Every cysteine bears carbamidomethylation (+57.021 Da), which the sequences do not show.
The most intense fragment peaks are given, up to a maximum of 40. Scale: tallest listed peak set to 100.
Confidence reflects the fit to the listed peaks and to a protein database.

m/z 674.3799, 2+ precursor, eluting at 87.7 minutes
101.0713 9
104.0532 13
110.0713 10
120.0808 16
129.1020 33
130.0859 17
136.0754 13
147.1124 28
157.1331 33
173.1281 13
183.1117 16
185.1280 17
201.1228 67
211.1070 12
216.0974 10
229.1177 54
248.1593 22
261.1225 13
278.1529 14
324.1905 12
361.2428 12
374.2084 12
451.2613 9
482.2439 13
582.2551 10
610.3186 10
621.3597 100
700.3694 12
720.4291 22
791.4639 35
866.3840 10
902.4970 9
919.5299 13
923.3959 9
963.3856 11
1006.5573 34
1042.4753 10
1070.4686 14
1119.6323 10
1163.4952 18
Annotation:
* 101.0713 = immonium Q
* 129.1020 = y1-18
* 130.0859 = y1-17
* 136.0754 = immonium Y
* 147.1124 = y1
* 201.1228 = a2
* 211.1070 = b2-18
* 216.0974 = int(SQ)
* 229.1177 = b2
* 248.1593 = y2
* 261.1225 = int(PY)
* 324.1905 = b3-18
* 361.2428 = y3
* 374.2084 = int(PYI)
* 451.2613 = y8-18^2
* 610.3186 = b6-18
* 621.3597 = y5
* 720.4291 = y6
* 791.4639 = y7
* 902.4970 = y8-17
* 919.5299 = y8
* 1006.5573 = y9
* 1119.6323 = y10
Hits:
1. EVLSQAVPYITK [99%]
Mods: none | Chemical formula: C62H102N14O19 | Error: +0.5 ppm | Share of listed intensity explained: 70% | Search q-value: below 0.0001 | From protein: Glycerol-3-phosphate dehydrogenase [NAD(P)+] (gpsA, A0ABM5LY45) | Organism: Bacillus atrophaeus | Precursor neutral mass: 1346.745 Da | Stretches of unproven order: E1-V2, P8-Y9

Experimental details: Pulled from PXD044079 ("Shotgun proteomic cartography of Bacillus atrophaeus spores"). The sample was prepared from Bacillus atrophaeus ATCC 9372. Conditions of this sample: strain: ATCC 9372; material: spores; extract: SDS-PAGE single band, trypsin digest. Enzymatic digestion was performed using trypsin. Acquisition instrument: Q Exactive HF.